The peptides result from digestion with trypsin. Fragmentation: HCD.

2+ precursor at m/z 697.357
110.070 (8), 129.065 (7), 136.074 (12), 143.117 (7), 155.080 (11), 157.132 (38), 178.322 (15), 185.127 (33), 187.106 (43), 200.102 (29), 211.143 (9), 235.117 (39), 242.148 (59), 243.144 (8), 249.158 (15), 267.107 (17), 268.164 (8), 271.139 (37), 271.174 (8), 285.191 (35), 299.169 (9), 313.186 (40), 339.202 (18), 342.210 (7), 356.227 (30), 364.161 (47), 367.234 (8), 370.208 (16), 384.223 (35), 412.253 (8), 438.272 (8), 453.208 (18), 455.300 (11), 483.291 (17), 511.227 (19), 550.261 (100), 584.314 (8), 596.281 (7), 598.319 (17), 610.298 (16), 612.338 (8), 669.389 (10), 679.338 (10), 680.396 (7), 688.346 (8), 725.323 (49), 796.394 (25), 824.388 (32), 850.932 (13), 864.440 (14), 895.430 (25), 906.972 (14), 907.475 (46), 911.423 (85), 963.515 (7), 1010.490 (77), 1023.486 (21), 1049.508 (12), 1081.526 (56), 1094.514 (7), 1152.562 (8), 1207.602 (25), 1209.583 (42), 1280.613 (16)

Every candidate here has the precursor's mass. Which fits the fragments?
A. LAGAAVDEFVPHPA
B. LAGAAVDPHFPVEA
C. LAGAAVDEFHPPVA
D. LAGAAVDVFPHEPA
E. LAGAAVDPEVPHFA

(D)
Compare the matched b and y ions: 15 for A, 13 for B, 13 for C, 17 for D and 13 for E.

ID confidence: high, 99%
Annotation:
110.070 → Imm-H
129.065 → int(AG)
157.132 → a2
185.127 → b2
187.106 → y2
200.102 → int(AGA)
235.117 → int(PH)
242.148 → b3
267.107 → int(HE)
271.139 → int(AGAA)
285.191 → a4
299.169 → int(GAAV)
313.186 → b4
356.227 → a5
364.161 → int(PHE)
384.223 → b5
453.208 → y4
483.291 → b6
511.227 → int(FPHE)
550.261 → y5
598.319 → b7
688.346 → precursor-H2O++
796.394 → y7
911.423 → y8
1010.490 → y9
1081.526 → y10
1152.562 → y11
1207.602 → b12
1209.583 → y12
1280.613 → y13